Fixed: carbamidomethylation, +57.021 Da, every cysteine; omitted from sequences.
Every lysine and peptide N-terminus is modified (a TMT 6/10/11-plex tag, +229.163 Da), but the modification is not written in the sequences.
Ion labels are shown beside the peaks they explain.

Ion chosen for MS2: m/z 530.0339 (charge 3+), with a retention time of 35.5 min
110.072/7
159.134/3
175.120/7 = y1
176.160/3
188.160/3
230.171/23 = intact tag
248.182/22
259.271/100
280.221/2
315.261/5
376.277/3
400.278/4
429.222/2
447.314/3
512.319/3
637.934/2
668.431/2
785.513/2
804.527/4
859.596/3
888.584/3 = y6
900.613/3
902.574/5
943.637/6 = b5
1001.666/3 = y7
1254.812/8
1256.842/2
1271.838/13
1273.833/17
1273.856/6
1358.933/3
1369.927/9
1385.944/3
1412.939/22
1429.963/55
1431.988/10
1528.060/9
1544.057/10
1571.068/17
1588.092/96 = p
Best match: KLTAAIKR
Reliability: 0.90
Modifications: only the fixed ones
Formula: C64[13C]12H137N16[15N]3O16
Monoisotopic mass: 1587.0804 Da
Error: -0.4 ppm
Share of listed intensity explained: 27%
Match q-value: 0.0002
Protein match: Small ribosomal subunit protein bS18 (rpsR, P21475)
Location: 59-66
Organism: Bacillus subtilis
Measured neutral mass: 1587.080 Da
Residues whose order the peaks leave open: T3-A5, I6-K7

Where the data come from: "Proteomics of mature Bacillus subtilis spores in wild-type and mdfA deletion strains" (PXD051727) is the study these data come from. Organism: Bacillus subtilis PY79. Sample conditions: strain: PY79; material: mature spores; extract: high pH reversed-phase peptide fraction; fraction: 8. The proteins underwent trypsin digestion. Instrument for these spectra: Orbitrap Fusion.